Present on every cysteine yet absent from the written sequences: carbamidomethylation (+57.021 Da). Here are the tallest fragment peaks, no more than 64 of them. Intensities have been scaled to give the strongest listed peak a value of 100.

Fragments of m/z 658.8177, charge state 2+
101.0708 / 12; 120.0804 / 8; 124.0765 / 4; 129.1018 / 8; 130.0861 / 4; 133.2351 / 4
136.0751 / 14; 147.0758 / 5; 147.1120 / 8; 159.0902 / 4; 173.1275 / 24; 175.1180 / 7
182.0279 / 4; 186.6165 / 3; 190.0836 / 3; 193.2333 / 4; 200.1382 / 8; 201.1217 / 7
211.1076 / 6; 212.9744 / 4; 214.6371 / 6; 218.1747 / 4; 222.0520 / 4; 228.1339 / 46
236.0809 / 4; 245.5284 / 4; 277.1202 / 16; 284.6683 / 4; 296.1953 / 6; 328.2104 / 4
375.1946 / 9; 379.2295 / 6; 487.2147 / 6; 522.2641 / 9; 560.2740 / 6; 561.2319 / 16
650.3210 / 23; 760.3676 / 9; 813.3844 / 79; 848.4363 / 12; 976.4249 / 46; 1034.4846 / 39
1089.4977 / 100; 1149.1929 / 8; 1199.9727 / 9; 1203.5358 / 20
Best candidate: INLM[Dioxidation]YQFAER, 90%
PTMs: dioxidation on M4; Formula: C58H89N15O18S; Calculated monoisotopic mass: 1315.6231 Da; Mass error: -1.7 ppm; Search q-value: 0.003; Taxon: Paramecium tetraurelia
Ion assignments: 101.07: Imm-Q, 120.08: Imm-F, 136.08: Imm-Y, 175.12: y1, 200.14: a2, 211.11: b2-17, 228.13: b2, 277.12: int(LM[Dioxidation]), 375.19: y3, 487.21: b4-17, 522.26: y4, 650.32: y5, 813.38: y6, 1089.50: y8, 1203.54: y9

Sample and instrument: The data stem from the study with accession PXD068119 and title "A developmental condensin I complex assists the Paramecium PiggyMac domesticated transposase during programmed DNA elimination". The sample comes from Paramecium tetraurelia. The proteins were cleaved with trypsin. Data were collected on timsTOF Pro 2.